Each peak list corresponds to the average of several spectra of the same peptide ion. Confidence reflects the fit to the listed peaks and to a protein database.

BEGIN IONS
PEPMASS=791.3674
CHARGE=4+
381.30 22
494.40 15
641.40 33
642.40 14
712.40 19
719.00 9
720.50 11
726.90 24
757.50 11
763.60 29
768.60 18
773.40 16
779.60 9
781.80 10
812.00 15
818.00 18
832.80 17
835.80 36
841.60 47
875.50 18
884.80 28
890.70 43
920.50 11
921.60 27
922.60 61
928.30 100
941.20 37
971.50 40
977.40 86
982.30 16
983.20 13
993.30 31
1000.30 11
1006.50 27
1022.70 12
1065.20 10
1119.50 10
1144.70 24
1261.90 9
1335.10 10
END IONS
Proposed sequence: NSPHWGSFHSLSVVETDYDEYAFLFSK, 99%
Modifications: none
Protein's organism: Rattus norvegicus
Order not shown by the fragments: N1-V13, T16-D17
Ions assigned: 381.30: y3 +FSK, 494.40: y4 +L, 641.40: y5 +F, 712.40: y6 +A, 875.50: y7 +Y, 719.00: b13^2, 768.60: b14^2 +V, 832.80: b15^2 +E, 941.20: b17^2 +TD, 1022.70: b18^2 +Y, 720.50: b19^3 +D, 1144.70: b20^2 +E, 763.60: b20^3, 818.00: b21^3 +Y, 1261.90: b22^2 +A, 841.60: b22^3, 1335.10: b23^2 +F, 890.70: b23^3, 928.30: b24^3 +L, 977.40: b25^3 +F, 1006.50: b26^3 +S, 1119.50: y9 or b10-18, 642.40: y5+i

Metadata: Origin (species): Rattus norvegicus. Fragmentation | CID. Fragment tolerance: 0.5 m/z.